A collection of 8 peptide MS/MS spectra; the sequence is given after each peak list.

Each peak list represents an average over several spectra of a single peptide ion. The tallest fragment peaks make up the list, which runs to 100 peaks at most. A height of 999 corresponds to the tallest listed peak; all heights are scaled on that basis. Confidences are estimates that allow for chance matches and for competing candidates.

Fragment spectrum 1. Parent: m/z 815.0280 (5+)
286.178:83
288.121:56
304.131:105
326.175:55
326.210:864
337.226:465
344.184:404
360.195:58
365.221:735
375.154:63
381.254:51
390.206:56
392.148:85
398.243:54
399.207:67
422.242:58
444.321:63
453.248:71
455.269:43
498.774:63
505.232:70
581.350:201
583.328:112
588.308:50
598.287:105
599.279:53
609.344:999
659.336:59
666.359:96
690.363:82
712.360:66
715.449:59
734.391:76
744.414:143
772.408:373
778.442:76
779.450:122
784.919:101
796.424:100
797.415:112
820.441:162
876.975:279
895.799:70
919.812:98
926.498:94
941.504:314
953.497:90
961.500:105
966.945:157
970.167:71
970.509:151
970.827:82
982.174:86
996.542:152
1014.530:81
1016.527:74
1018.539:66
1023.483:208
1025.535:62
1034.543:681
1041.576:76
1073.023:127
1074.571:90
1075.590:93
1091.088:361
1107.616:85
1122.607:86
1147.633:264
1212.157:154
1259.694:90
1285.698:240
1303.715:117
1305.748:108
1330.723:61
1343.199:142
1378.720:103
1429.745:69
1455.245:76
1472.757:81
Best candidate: VVSLANTEISLSTADFELLWELATHAGQIMDRDALLK
Reliability: 0.99
Chemical formula: C181H292N46O58S; Residues the ladder does not order: V1-S3, L4-L11, S12-T13, G27-D31, R32-D33, A34-K37
Ion assignments:
1034.543 y18++
344.184 int. TEI
1091.088 y19++
941.504 y17++
876.975 y16++
1147.633 y20++
1285.698 y22++
820.441 y15++
1212.157 y21++
996.542 b10-H2O
1343.199 y23++
797.415 b8-NH3
1378.720 y24++
784.919 y14++
796.424 b8-H2O
1259.694 y11
982.174 y26+++
392.148 int. DFE
286.178 b3
1472.757 y26++
734.391 y13++
895.799 y23+++
505.232 int. DFEL
1018.539 precursor++++
444.321 y4
375.154 int. STAD
1025.535 y18-H2O++
1330.723 y12
715.449 y6
390.206 int. FEL
288.121 int. TAD
326.175 int. TEI-H2O
381.254 b4-H2O

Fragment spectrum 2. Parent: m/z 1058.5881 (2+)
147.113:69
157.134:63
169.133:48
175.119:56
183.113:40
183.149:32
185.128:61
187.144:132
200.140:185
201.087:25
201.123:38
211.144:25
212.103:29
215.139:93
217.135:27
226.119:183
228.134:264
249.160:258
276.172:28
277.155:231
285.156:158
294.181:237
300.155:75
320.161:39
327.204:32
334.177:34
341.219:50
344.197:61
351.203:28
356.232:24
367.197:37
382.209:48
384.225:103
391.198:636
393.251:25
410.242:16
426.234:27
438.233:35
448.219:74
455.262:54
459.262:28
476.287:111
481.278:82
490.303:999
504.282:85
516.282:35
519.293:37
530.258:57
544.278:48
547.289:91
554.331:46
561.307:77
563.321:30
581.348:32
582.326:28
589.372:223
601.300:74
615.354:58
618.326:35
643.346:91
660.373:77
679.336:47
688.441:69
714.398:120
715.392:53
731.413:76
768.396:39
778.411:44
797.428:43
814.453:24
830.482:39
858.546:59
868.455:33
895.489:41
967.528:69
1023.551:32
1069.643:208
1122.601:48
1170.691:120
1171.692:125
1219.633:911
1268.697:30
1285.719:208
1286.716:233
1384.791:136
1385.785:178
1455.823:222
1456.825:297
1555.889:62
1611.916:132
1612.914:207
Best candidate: YINIGVAVDTPN[Deamidated]GLVVPVFK
Reliability: 0.99
Chemical formula: C100H158N22O28; Residues the ladder does not order: Y1-I2, T10-N12, G13-L14
Ion assignments:
490.303 y4
391.198 b3
1456.825 y14
228.134 int. IN
249.160 a2
294.181 y2
1286.716 y12
277.155 b2
589.372 y5
1612.914 y16
200.140 int. IN-CO
1385.785 y13
285.156 int. NIG
1171.692 y11
476.287 a4
384.225 int. NIGV
643.346 b6-NH3
504.282 b4
660.373 b6
561.307 b5
731.413 b7
147.113 y1
688.441 y6
1555.889 y15
344.197 int. PVF
858.546 y8
341.219 int. INI
544.278 b5-NH3
830.482 b8
327.204 int. GVAV
1268.697 y12-H2O
276.172 y2-H2O
393.251 y3

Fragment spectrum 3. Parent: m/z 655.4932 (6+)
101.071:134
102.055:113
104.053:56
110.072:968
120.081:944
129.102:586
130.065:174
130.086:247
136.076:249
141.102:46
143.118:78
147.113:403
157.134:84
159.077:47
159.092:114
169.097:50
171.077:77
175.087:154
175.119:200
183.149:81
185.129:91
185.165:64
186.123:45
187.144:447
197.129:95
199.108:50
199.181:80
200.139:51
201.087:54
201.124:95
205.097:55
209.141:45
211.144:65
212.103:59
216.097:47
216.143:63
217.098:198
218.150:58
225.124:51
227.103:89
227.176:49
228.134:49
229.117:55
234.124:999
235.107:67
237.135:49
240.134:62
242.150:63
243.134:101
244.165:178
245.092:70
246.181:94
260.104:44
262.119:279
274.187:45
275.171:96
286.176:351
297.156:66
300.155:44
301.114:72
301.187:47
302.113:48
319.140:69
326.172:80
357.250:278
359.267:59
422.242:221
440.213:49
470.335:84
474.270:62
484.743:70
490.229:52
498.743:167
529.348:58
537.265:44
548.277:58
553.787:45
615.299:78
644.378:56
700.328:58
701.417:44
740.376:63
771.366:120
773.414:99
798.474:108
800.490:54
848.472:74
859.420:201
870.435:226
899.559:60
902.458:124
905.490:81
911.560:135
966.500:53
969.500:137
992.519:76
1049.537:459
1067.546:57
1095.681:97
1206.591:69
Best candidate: YSWTQGSWTLTGGLPEAKKEDELPFHVVAYDFGAK
Reliability: 0.90
Chemical formula: C183H263N43O54; Residues the ladder does not order: Y1-F25
Ion assignments:
110.072 immonium H
120.081 immonium F
129.102 y1-H2O
147.113 y1
136.076 immonium Y
130.086 y1-NH3
870.435 y8
422.242 y4
969.500 y9
101.071 immonium Q
771.366 y7
159.092 immonium W
102.055 immonium E
275.171 y3
201.124 y2-NH3
218.150 y2
700.328 y6
200.139 y2-H2O
228.134 int. GGL
216.097 int. TGG
553.787 y10++
537.265 y5

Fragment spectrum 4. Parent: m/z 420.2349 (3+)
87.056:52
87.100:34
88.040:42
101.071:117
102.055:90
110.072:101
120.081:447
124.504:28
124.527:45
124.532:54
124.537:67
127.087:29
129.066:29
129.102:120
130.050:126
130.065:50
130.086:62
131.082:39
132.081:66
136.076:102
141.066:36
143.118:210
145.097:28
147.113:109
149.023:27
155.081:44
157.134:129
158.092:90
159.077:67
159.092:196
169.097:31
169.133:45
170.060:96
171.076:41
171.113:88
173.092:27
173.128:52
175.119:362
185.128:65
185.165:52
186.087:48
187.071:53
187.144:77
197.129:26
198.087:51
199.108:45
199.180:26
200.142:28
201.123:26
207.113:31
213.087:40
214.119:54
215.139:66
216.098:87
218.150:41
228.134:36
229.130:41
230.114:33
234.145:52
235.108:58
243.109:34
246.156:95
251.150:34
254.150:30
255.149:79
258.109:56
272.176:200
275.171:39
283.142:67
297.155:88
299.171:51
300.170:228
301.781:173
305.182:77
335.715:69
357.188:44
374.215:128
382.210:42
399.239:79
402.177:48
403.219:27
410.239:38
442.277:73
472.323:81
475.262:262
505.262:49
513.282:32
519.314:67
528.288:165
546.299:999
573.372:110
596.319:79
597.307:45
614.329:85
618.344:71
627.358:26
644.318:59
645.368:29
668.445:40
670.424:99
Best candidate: WLVNTVATQAR
Reliability: 0.99
Chemical formula: C56H91N17O16; Residues the ladder does not order: W1-L2
Ion assignments:
546.299 y5
175.119 y1
475.262 y4
300.170 b2
272.176 a2
159.092 immonium W
528.288 y5-H2O
374.215 y3
101.071 immonium Q
246.156 y2
158.092 y1-NH3
614.329 b5
399.239 b3
596.319 b5-H2O
87.056 immonium N
597.307 b5-NH3
357.188 y3-NH3
229.130 y2-NH3
513.282 b4
645.368 y6
627.358 y6-H2O

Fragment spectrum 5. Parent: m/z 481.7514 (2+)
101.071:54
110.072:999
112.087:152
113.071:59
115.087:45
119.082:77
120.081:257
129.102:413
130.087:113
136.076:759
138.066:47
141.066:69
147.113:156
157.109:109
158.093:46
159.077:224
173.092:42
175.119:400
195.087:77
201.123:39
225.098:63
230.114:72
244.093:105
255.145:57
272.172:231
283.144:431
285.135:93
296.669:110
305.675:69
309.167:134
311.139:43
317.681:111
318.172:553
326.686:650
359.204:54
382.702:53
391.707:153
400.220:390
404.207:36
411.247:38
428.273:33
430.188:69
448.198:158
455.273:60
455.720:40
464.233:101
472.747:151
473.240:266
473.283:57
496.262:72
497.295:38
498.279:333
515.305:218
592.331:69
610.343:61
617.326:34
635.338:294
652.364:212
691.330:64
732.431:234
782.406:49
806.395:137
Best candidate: YFHSRPR
Reliability: 0.99
Chemical formula: C44H63N15O10; Residues the ladder does not order: none
Ion assignments:
110.072 immonium H
136.076 immonium Y
326.686 y5++
318.172 y5-NH3++
283.144 a2
175.119 y1
400.220 y6++
498.279 y4-NH3
635.338 y5-NH3
473.240 precursor-NH3++
120.081 immonium F
272.172 y2
515.305 y4
652.364 y5
448.198 b3
391.707 y6-NH3++
112.087 immonium R-NH3
472.747 precursor-H2O++
317.681 y5-H2O++
157.109 y1-H2O
285.135 int. FH
430.188 b3-H2O
691.330 b5
225.098 int. HS
255.145 y2-NH3
782.406 y6-NH3
158.093 y1-NH3
311.139 b2
497.295 y4-H2O
411.247 y3-NH3
428.273 y3

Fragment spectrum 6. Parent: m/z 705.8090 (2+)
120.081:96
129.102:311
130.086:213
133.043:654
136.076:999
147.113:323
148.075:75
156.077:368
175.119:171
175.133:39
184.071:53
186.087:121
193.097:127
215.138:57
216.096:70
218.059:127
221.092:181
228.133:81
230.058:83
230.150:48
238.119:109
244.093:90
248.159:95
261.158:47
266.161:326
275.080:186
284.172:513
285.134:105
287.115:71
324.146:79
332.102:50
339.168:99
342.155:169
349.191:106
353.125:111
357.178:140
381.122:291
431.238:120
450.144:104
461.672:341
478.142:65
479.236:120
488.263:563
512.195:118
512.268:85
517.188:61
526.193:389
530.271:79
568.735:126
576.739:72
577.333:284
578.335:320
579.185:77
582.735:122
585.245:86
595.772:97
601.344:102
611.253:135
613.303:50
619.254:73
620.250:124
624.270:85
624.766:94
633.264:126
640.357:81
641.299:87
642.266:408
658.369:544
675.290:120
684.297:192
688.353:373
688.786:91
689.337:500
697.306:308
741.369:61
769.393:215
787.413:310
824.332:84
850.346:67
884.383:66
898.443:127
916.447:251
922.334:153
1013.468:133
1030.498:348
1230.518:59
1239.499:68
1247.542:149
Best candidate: YGC[Carbamidomethyl]NEEGIGFHK
Reliability: 0.99
Chemical formula: C61H87N17O20S; Residues the ladder does not order: none
Ion assignments:
136.076 immonium Y
133.043 immonium C(cam)
488.263 y4
658.369 y6
284.172 y2
1030.498 y9
266.161 y2-H2O
147.113 y1
129.102 y1-H2O
787.413 y7
697.306 precursor-NH3++
381.122 b3
916.447 y8
769.393 y7-H2O
130.086 y1-NH3
275.080 int. C[Carbamidomethyl]N
221.092 b2
342.155 int. GFH
1247.542 y11
357.178 int. EGIG
1013.468 y9-NH3
193.097 a2
898.443 y8-H2O
218.059 int. GC[Carbamidomethyl]
431.238 y3
353.125 a3
285.134 int. FH
601.344 y5
595.772 y10++
120.081 immonium F
624.766 y11++ M+1
244.093 int. NE
624.270 y11++
228.133 int. GIG
216.096 int. NE-CO
478.142 b4-NH3
1230.518 y11-NH3
332.102 int. GC[Carbamidomethyl]N

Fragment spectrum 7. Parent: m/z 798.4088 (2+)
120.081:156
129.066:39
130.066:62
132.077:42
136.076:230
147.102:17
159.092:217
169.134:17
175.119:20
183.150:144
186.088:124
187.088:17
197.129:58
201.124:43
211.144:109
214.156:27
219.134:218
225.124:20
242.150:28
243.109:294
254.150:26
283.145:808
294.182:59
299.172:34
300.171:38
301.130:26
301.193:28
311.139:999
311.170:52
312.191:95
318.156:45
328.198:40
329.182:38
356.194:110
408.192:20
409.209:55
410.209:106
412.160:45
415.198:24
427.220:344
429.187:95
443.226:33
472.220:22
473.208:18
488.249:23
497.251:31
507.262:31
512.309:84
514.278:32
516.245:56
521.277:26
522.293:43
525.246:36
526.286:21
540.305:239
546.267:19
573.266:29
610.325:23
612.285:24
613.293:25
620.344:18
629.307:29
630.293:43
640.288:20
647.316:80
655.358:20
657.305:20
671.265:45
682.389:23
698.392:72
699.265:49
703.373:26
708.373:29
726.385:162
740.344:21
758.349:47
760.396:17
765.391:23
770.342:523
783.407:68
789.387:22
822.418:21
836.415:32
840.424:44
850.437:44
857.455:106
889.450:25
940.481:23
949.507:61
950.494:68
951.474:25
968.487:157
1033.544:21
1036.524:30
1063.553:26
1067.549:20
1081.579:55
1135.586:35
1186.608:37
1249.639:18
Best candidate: YFVPITDLWGGQLS
Reliability: 0.99
Chemical formula: C77H110N16O21; Residues the ladder does not order: Y1-F2, T6-D7, L13-S14
Ion assignments:
311.139 b2
283.145 a2
427.220 int. PITD
243.109 int. GGQ
540.305 int. PITDL
136.076 immonium Y
219.134 y2
159.092 immonium W
726.385 int. PITDLW
120.081 immonium F
183.150 int. PI-CO
186.088 int. GQ
356.194 int. GGQL
211.144 int. PI
410.209 b3
312.191 int. PIT
429.187 int. WGGQ
647.316 y6
950.494 b8 M+1
949.507 b8
294.182 int. PIT-H2O
197.129 int. VP
516.245 int. TDLW
201.124 y2-H2O
630.293 y6-NH3
300.171 int. LW
329.182 y3-H2O
1186.608 y11
1135.586 b9
299.172 int. GQL
443.226 y5-H2O
836.415 b7
507.262 b4
629.307 y6-H2O
242.150 int. QL
214.156 int. QL-CO
301.130 int. WGG
415.198 int. DLW
472.220 int. DLWG
620.344 b5
1249.639 b11
187.088 int. GQ M+1
760.396 y7
169.134 int. VP-CO

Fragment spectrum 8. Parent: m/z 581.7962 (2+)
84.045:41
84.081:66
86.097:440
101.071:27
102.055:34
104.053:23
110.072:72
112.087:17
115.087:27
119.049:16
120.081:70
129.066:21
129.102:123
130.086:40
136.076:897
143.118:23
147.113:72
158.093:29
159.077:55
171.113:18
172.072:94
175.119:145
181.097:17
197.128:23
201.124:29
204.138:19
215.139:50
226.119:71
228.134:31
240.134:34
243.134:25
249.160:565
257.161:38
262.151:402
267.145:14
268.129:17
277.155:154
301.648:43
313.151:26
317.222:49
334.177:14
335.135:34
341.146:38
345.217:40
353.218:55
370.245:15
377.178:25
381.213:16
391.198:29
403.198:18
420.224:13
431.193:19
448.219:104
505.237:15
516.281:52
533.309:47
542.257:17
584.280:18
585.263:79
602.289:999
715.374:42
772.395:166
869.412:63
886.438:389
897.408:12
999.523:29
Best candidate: YLNGIPQDSR
Reliability: 0.99
Chemical formula: C50H79N15O17; Residues the ladder does not order: none
Ion assignments:
602.289 y5
136.076 immonium Y
249.160 a2
86.097 immonium L/I
262.151 y2
886.438 y8
772.395 y7
277.155 b2
175.119 y1
448.219 b4
172.072 int. NG
585.263 y5-NH3
226.119 int. PQ
869.412 y8-NH3
301.648 y5++
715.374 y6
84.045 immonium Q-NH3
341.146 int. PQD
228.134 int. LN
391.198 b3
158.093 y1-NH3
999.523 y9
101.071 immonium Q
377.178 y3
143.118 int. GI-CO
431.193 b4-NH3
171.113 int. GI
584.280 y5-H2O
112.087 immonium R-NH3
505.237 y4
420.224 a4

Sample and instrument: Material from Escherichia coli was analysed. Method used for fragmentation: HCD.